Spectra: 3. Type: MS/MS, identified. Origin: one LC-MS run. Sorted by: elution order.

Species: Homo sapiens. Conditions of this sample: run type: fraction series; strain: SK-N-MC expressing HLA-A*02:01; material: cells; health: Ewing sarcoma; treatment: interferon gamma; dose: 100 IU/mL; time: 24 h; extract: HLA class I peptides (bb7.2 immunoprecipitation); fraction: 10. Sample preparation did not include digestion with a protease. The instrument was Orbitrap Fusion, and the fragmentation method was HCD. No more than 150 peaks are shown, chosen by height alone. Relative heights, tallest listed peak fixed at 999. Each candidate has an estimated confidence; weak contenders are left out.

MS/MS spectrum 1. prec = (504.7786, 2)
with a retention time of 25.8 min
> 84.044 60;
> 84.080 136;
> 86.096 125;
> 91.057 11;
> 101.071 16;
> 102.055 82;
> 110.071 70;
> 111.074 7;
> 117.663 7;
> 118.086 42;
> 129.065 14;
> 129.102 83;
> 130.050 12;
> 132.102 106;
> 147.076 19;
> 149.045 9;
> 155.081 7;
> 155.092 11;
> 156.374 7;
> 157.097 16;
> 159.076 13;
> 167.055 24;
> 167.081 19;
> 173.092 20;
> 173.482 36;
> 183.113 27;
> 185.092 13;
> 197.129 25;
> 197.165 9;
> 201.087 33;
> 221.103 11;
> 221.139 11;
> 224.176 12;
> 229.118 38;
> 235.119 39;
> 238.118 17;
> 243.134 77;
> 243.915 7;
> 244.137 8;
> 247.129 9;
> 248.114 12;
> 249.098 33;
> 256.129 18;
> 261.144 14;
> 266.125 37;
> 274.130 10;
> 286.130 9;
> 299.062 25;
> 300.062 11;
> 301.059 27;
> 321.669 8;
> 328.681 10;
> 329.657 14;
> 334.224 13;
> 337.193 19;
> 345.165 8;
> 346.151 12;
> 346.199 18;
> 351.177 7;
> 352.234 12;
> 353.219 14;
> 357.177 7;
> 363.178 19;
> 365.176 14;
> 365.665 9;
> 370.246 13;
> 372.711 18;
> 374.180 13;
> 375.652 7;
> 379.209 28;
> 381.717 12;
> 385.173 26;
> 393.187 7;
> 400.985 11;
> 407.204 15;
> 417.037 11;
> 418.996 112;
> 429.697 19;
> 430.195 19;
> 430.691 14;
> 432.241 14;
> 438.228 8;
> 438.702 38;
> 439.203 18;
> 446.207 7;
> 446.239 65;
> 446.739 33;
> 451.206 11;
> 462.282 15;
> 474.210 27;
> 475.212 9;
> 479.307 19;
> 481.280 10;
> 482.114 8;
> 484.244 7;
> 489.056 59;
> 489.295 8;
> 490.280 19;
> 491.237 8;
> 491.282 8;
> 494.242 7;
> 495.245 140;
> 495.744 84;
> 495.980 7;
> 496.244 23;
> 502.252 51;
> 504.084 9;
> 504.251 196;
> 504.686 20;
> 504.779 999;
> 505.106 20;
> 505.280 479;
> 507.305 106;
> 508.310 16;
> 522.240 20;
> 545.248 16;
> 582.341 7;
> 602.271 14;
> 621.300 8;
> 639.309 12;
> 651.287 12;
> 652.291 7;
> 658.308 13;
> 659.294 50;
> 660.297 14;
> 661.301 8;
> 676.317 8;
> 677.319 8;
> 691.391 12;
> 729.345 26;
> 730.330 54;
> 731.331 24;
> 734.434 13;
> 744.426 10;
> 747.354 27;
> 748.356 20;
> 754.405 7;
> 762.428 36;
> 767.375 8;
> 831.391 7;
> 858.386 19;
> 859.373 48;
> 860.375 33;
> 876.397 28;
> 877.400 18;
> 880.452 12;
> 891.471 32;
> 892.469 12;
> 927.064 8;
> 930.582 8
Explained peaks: 118.086 = y1 +V | 247.129 = y2 +E | 502.252 = y5 +PSA | 639.309 = y6 +H | 767.375 = y7 +Q | 880.452 = y8 +L | 370.246 = b3 +KLQ | 507.305 = b4 +H | 691.391 = b6 +PS | 346.199 = b6++ | 762.428 = b7 +A | 381.717 = b7++ | 891.471 = b8 +E | 446.239 = b8++ | 229.118 = y2-H2O | 484.244 = y5-H2O | 621.300 = y6-H2O | 224.176 = b2-H2O | 352.234 = b3-H2O | 353.219 = b3-NH3 | 489.295 = b4-H2O | 490.280 = b4-NH3 | 337.193 = b6-H2O++ | 372.711 = b7-H2O++ | 479.307 = a4 | 734.434 = a7 | 504.779 = parent++ | 238.118 = internal PSA-H2O | 256.129 = internal PSA | 363.178 = internal QHP | 379.209 = internal LQH | 385.173 = internal PSAE | 393.187 = internal HPSA | 84.044 = immonium E-H2O | 84.080 = immonium K-NH3 | 86.096 = immonium L/I | 101.071 = immonium Q | 102.055 = immonium E | 110.071 = immonium H | 111.074 = immonium H iso1 | 446.739 = b8++ iso1 | 491.282 = b4-NH3 iso1 | 505.280 = parent++ iso1 | 508.310 = b4 iso1 | 892.469 = b8 iso1
Peptide call: KLQHPSAEV (99%)
PTMs: none; Mass error: +2.6 ppm; Backbone bonds with an ion: 7 of 8; Protein match: HEAT repeat-containing protein 3 (HEATR3, Q7Z4Q2); Residues whose order the peaks leave open: P5-S6

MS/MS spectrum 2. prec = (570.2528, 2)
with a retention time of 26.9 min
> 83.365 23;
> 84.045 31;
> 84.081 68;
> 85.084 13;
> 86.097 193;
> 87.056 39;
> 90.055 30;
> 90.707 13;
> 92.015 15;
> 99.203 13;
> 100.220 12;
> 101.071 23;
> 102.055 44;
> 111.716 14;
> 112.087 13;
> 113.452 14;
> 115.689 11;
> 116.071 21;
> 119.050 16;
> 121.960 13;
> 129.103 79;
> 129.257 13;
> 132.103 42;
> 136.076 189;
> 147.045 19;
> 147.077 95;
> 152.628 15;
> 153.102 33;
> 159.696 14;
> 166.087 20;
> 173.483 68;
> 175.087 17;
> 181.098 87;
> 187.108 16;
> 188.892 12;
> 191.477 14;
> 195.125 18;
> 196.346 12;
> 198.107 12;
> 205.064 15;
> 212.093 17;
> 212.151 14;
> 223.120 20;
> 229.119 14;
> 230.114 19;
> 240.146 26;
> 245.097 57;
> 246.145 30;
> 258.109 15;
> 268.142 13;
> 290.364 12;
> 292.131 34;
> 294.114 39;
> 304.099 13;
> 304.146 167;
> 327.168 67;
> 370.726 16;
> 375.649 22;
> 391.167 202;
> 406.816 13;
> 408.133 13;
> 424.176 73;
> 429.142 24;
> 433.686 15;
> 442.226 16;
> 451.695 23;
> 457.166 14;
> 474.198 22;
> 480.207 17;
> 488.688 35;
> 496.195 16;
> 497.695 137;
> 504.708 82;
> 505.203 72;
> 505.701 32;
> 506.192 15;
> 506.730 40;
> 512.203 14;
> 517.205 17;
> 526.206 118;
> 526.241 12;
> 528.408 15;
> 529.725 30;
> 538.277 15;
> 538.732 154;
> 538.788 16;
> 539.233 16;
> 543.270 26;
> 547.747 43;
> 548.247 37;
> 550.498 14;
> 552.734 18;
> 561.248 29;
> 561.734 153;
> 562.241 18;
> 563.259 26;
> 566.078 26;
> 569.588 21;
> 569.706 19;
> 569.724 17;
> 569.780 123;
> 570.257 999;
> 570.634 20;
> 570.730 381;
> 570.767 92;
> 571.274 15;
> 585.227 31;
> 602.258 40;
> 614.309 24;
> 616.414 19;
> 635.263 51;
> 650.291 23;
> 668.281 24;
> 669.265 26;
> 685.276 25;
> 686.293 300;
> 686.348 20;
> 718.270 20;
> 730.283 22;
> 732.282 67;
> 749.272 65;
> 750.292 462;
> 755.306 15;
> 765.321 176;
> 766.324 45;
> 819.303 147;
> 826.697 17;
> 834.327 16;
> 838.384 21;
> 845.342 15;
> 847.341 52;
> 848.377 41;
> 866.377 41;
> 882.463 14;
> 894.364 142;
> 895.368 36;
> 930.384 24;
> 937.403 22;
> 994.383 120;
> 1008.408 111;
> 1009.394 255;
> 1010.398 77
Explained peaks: 132.103 = y1 +L | 246.145 = y2 +N | 848.377 = y7 | 292.131 = b2 +YQ | 563.259 = b4 +RD | 650.291 = b5 +S | 765.321 = b6 +D | 894.364 = b7 +E | 1008.408 = b8 +N | 504.708 = b8++ | 229.119 = y2-NH3 | 480.207 = y8-NH3++ | 496.195 = b8-NH3++ | 561.248 = parent-H2O++ | 570.257 = parent++ | 474.198 = internal RDSD | 84.045 = immonium E-H2O | 86.097 = immonium L/I | 87.056 = immonium N | 101.071 = immonium Q | 102.055 = immonium E | 112.087 = immonium R-NH3 | 136.076 = immonium Y | 766.324 = b6 iso1 | 895.368 = b7 iso1
Peptide call: YQRDSDENL (99%)
PTMs: none; Mass error: +1.7 ppm; Backbone bonds with an ion: 6 of 8; Protein match: Cell division cycle-associated protein 2 (CDCA2, Q69YH5); Residues whose order the peaks leave open: Y1-Q2, R3-D4

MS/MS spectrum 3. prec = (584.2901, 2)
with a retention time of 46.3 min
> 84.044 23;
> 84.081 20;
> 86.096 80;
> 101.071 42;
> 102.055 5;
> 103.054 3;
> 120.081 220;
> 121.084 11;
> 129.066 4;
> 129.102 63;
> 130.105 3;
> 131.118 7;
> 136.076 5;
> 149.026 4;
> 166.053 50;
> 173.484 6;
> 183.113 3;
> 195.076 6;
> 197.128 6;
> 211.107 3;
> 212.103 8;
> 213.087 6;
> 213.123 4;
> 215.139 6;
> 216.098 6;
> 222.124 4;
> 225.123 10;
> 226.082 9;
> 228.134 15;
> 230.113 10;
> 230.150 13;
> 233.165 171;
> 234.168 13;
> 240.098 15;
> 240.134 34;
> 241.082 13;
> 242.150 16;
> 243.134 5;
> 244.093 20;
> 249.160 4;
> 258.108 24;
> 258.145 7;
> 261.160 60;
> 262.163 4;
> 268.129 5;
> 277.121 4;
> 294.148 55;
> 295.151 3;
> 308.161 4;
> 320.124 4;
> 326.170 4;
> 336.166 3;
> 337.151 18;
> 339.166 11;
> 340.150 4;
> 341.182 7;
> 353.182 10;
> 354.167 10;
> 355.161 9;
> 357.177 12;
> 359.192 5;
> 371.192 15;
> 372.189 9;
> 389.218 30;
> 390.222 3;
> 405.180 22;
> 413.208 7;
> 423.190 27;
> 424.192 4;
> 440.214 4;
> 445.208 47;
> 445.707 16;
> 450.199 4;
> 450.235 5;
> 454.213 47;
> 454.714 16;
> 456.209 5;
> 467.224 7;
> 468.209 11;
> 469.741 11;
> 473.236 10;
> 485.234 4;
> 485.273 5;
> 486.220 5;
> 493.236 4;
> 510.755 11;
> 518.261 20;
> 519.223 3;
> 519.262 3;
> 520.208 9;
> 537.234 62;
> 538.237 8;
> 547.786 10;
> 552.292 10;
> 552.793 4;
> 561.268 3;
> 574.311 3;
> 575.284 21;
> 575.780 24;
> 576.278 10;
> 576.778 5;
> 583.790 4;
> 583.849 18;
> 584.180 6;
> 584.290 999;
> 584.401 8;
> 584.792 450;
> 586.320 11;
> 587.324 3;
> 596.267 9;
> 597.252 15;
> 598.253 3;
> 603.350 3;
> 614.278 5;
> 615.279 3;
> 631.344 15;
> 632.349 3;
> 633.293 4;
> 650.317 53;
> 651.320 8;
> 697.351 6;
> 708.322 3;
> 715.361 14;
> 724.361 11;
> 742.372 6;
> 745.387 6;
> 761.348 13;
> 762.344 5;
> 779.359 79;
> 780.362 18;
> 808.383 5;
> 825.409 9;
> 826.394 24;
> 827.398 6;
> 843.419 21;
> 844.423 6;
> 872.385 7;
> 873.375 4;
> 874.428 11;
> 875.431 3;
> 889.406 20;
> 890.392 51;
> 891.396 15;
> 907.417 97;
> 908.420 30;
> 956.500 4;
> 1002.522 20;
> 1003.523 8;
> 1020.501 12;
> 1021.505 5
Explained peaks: 166.053 = y1 +M[+15.9949] | 294.148 = y2 +K | 423.190 = y3 +E | 537.234 = y4 +N | 650.317 = y5 +L | 779.359 = y6 +E | 907.417 = y7 +Q | 454.213 = y7++ | 1020.501 = y8 +L | 510.755 = y8++ | 261.160 = b2 +FL | 389.218 = b3 +Q | 518.261 = b4 +E | 631.344 = b5 +L | 745.387 = b6 +N | 874.428 = b7 +E | 1002.522 = b8 +K | 230.150 = y2-CH4SO | 277.121 = y2-NH3 | 359.192 = y3-CH4SO | 405.180 = y3-H2O | 473.236 = y4-CH4SO | 519.223 = y4-H2O | 520.208 = y4-NH3 | 586.320 = y5-CH4SO | 633.293 = y5-NH3 | 715.361 = y6-CH4SO | 761.348 = y6-H2O | 843.419 = y7-CH4SO | 889.406 = y7-H2O | 890.392 = y7-NH3 | 445.208 = y7-H2O++ | 956.500 = y8-CH4SO | 372.189 = b3-NH3 | 233.165 = a2 | 603.350 = a5 | 552.292 = parent-CH4SO++ | 575.284 = parent-H2O++ | 575.780 = parent-NH3++ | 584.290 = parent++ | 215.139 = internal EL-CO | 216.098 = internal NE-CO | 225.123 = internal EL-H2O | 226.082 = internal NE-H2O | 228.134 = internal LN | 230.113 = internal QE-CO | 240.098 = internal QE-H2O | 240.134 = internal EK-H2O | 242.150 = internal LQ | 243.134 = internal EL | 244.093 = internal NE | 258.108 = internal QE | 258.145 = internal EK | 339.166 = internal ELN-H2O | 353.182 = internal LQE-H2O | 357.177 = internal ELN | 371.192 = internal LQE | 485.234 = internal QELN | 485.273 = internal LNEK | 486.220 = internal ELNE | 84.044 = immonium E-H2O | 84.081 = immonium K-NH3 | 86.096 = immonium L/I | 101.071 = immonium Q | 102.055 = immonium E | 120.081 = immonium F | 121.084 = immonium F iso1 | 234.168 = a2 iso1 | 262.163 = b2 iso1 | 295.151 = y2 iso1 | 390.222 = b3 iso1 | 424.192 = y3 iso1 | 445.707 = y7-H2O++ iso1 | 454.714 = y7++ iso1 | 519.262 = b4 iso1 | 538.237 = y4 iso1 | 552.793 = parent-CH4SO++ iso1 | 576.278 = parent-NH3++ iso1 | 576.778 = parent-NH3++ iso2 | 584.792 = parent++ iso1 | 587.324 = y5-CH4SO iso1 | 632.349 = b5 iso1 | 651.320 = y5 iso1 | 762.344 = y6-H2O iso1 | 780.362 = y6 iso1 | 844.423 = y7-CH4SO iso1 | 875.431 = b7 iso1 | 891.396 = y7-NH3 iso1 | 908.420 = y7 iso1 | 1003.523 = b8 iso1 | 1021.505 = y8 iso1
Peptide call: FLQELNEKM[+15.9949] (99%)
PTMs: oxidation on M9; Mass error: +1.3 ppm; Backbone bonds with an ion: 8 of 8; Protein match: Interferon-induced protein with tetratricopeptide repeats 2 (IFIT2, P09913); Residues whose order the peaks leave open: none